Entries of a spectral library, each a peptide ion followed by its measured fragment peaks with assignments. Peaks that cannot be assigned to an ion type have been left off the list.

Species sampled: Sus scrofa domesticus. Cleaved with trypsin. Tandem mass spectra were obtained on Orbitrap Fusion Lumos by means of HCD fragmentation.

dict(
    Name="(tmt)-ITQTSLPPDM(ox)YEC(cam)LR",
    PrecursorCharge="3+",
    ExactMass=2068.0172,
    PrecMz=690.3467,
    mz=[136.075, 175.119, 185.092, 213.087, 230.170, 288.203, 310.139, 315.259, 343.254, 426.291, 444.302, 448.233, 518.231, 544.366, 550.230, 554.350, 566.758, 572.361, 577.276, 598.757, 645.413, 655.398, 673.408, 732.445, 740.339, 742.430, 760.440, 823.376, 845.529, 855.513, 873.524, 887.374, 938.403, 1002.402, 1035.455, 1099.453, 1132.508],
    I=[113, 356, 131, 213, 888, 96, 164, 330, 668, 218, 618, 258, 179, 195, 114, 90, 254, 689, 187, 101, 190, 298, 755, 364, 324, 871, 999, 938, 192, 131, 144, 98, 614, 115, 965, 113, 557],
    label=["imm. Y", "y1", "internal PD-CO", "internal PD", "whole tag", "y2", "internal PPD", "a1", "b1", "b2-H2O", "b2", "y3", "y8-CH4SO^2", "a3", "y8^2", "b3-H2O", "y9-CH4SO^2", "b3", "y4", "y9^2", "a4", "b4-H2O", "b4", "a5", "y5", "b5-H2O", "b5", "y6-CH4SO", "a6", "b6-H2O", "b6", "y6", "y7-CH4SO", "y7", "y8-CH4SO", "y8", "y9-CH4SO"]
)
Confidence: high

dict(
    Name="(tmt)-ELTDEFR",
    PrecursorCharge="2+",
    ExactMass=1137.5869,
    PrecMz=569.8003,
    mz=[120.081, 158.092, 175.119, 217.082, 230.170, 245.077, 305.161, 322.187, 331.218, 346.124, 359.213, 433.219, 444.302, 451.229, 472.297, 555.333, 573.344, 667.304, 670.359, 688.370, 780.387, 789.417, 817.412],
    I=[356, 240, 610, 58, 999, 44, 173, 666, 251, 55, 631, 52, 102, 464, 390, 44, 109, 65, 51, 897, 162, 155, 351],
    label=["imm. F", "y1-NH3", "y1", "internal TD", "whole tag", "internal DE", "y2-NH3", "y2", "a1", "internal TDE", "b1", "y3-H2O", "a2", "y3", "b2", "b3-H2O", "b3", "y5", "b4-H2O", "b4", "y6", "a5", "b5"]
)
Confidence: high

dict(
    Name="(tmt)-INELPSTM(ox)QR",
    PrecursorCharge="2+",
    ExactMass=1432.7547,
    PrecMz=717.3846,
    mz=[158.092, 175.119, 230.170, 286.151, 303.177, 315.259, 343.254, 429.302, 457.297, 558.344, 586.339, 671.346, 671.428, 685.385, 699.423, 784.429, 796.476, 883.507, 913.472, 1027.513],
    I=[65, 271, 999, 97, 45, 149, 145, 53, 129, 224, 588, 197, 84, 340, 411, 145, 43, 47, 37, 165],
    label=["y1-NH3", "y1", "whole tag", "y2-NH3", "y2", "a1", "b1", "a2", "b2", "a3", "b3", "y6-CH4SO", "a4", "precursor-CH4SO^2", "b4", "y7-CH4SO", "b5", "b6", "y8-CH4SO", "y9-CH4SO"]
)
Confidence: high

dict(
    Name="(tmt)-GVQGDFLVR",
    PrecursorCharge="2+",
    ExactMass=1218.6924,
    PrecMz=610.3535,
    mz=[120.081, 158.092, 175.119, 230.170, 233.165, 257.161, 259.196, 261.159, 274.187, 287.191, 301.114, 320.124, 358.265, 386.260, 387.271, 514.318, 517.313, 534.339, 571.339, 686.367, 706.388, 805.439, 833.435, 918.523, 946.518],
    I=[200, 118, 559, 893, 54, 104, 44, 77, 46, 138, 41, 39, 117, 171, 37, 104, 56, 558, 61, 999, 60, 159, 406, 74, 129],
    label=["imm. F", "y1-NH3", "y1", "whole tag", "internal FL-CO", "y2-NH3", "a1", "internal FL", "y2", "b1", "internal QGD", "internal GDF", "a2", "b2", "y3", "b3", "y4-NH3", "y4", "b4", "b5", "y6", "a6", "b6", "a7", "b7"]
)
Confidence: high

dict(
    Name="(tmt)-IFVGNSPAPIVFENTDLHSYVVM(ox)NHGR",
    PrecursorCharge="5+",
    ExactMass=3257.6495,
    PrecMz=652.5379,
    mz=[110.071, 120.081, 136.076, 141.102, 169.097, 175.119, 183.149, 211.144, 219.149, 225.098, 230.170, 232.140, 247.144, 249.123, 251.150, 277.118, 310.212, 315.259, 343.254, 369.199, 462.328, 483.242, 490.323, 566.279, 589.392, 608.289, 630.278, 646.413, 665.346, 729.346, 732.461, 760.456, 764.416, 819.492, 828.414, 829.477, 847.488, 927.479, 991.477, 1014.511, 1015.580, 1078.509, 1151.569, 1215.568],
    I=[248, 382, 213, 155, 137, 220, 999, 533, 187, 91, 564, 108, 82, 109, 87, 105, 166, 177, 446, 121, 76, 150, 801, 185, 508, 79, 89, 597, 176, 113, 101, 675, 175, 177, 75, 274, 378, 215, 100, 532, 87, 206, 217, 84],
    label=["imm. H", "imm. F", "imm. Y", "internal PA-CO", "internal PA", "y1", "internal PI-CO", "internal PI", "internal FV-CO", "internal HS", "whole tag", "y2", "internal FV", "internal FE-CO", "internal LH", "internal FE", "internal PIV", "a1", "b1", "y3", "a2", "y4", "b2", "y5-CH4SO", "b3", "y10^2", "y5", "b4", "y6-CH4SO", "y6", "a5", "b5", "y7-CH4SO", "a6", "y7", "b6-H2O", "b6", "y8-CH4SO", "y8", "y9-CH4SO", "b8", "y9", "y10-CH4SO", "y10"]
)
Confidence: high

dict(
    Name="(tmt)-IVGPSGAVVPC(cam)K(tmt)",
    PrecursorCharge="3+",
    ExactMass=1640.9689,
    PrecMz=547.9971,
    mz=[230.170, 315.259, 317.183, 343.254, 376.276, 442.323, 499.344, 536.306, 633.359, 683.428, 712.456, 732.427, 740.450, 783.492, 811.487, 882.561, 910.555],
    I=[739, 75, 196, 213, 999, 178, 221, 353, 674, 44, 46, 58, 466, 200, 653, 49, 158],
    label=["whole tag", "a1", "y3^2", "b1", "y1", "b2", "b3", "y2", "y3", "b5", "a6", "y4", "b6", "a7", "b7", "a8", "b8"]
)
Confidence: high